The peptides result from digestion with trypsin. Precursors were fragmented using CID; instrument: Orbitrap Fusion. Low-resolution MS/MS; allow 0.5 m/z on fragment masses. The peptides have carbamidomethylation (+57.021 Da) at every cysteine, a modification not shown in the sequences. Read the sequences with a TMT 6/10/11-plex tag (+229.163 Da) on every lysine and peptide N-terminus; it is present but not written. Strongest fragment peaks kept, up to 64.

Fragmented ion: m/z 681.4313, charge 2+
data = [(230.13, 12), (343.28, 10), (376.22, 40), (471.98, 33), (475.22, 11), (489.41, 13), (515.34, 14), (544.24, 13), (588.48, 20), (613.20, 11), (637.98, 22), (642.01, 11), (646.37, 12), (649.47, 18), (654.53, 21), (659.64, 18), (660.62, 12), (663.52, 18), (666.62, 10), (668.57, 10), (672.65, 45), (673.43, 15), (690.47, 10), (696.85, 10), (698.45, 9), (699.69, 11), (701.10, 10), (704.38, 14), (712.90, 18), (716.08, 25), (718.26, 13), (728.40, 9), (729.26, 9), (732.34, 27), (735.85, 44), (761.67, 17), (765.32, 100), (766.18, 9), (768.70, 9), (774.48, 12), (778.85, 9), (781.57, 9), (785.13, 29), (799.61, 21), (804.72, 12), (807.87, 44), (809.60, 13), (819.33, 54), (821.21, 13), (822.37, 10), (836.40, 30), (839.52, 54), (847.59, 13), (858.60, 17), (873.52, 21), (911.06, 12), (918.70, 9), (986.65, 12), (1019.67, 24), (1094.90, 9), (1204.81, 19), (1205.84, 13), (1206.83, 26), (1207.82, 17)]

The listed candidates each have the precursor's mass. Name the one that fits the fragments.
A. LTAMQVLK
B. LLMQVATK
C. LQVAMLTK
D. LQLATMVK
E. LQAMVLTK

Choose A, LTAMQVLK. A count of matched b and y ions gives 13 for A, 4 for B, 4 for C, 6 for D and 5 for E.

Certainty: confident
Peaks accounted for: 343.28 = b1 | 376.22 = y1 | 489.41 = y2 | 515.34 = b3 | 588.48 = y3 | 646.37 = b4 | 672.65 = precursor-H2O²⁺ | 774.48 = b5 | 847.59 = y5 | 873.52 = b6 | 918.70 = y6 | 986.65 = b7 | 1019.67 = y7